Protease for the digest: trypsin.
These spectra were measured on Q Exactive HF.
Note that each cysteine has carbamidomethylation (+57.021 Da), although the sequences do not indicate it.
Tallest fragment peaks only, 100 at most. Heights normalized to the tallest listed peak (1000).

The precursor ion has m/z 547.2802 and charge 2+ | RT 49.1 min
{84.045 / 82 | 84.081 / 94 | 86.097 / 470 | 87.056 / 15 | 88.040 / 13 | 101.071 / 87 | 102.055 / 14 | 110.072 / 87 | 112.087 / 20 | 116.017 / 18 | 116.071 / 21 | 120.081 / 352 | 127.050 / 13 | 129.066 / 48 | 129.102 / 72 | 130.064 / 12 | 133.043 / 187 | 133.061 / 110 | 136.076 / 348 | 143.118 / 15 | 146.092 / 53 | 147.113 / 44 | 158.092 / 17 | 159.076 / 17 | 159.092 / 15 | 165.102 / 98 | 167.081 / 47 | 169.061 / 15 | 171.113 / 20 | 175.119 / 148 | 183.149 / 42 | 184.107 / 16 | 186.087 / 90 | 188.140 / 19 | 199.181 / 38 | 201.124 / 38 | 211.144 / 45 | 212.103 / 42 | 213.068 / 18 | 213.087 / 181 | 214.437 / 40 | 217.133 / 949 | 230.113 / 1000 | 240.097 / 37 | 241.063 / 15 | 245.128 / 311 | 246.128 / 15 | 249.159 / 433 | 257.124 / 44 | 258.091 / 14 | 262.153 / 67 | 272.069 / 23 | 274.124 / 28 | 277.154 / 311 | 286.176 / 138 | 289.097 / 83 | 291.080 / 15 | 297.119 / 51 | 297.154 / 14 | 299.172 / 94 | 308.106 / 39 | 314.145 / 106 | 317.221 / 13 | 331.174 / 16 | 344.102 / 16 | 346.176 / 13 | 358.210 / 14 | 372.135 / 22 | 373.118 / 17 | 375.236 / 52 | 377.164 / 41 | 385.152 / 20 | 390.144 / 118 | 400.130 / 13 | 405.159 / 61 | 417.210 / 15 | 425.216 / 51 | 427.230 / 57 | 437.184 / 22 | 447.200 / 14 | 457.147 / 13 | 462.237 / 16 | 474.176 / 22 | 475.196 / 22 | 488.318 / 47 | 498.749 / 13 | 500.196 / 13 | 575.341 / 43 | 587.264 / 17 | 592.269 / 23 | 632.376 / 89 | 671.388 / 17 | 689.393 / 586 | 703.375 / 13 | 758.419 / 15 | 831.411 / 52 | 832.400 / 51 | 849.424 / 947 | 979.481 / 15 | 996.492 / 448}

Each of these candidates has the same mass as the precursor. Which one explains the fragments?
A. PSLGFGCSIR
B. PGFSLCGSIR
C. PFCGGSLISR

C, sequence PFCGGSLISR.

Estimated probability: 99%
Assigned peaks: 86.097 -> imm L/I | 112.087 -> imm R-NH3 | 120.081 -> imm F | 133.043 -> imm C(cam) | 158.092 -> y1-NH3 | 175.119 -> y1 | 201.124 -> int(SL) | 217.133 -> a2 | 245.128 -> b2 | 262.153 -> y2 | 308.106 -> int(FC) | 358.210 -> y3-NH3 | 375.236 -> y3 | 377.164 -> a3 | 405.159 -> b3 | 425.216 -> y8^2 | 488.318 -> y4 | 498.749 -> y9^2 | 632.376 -> y6 | 671.388 -> y7-H2O | 689.393 -> y7 | 831.411 -> y8-H2O | 832.400 -> b8 | 849.424 -> y8 | 996.492 -> y9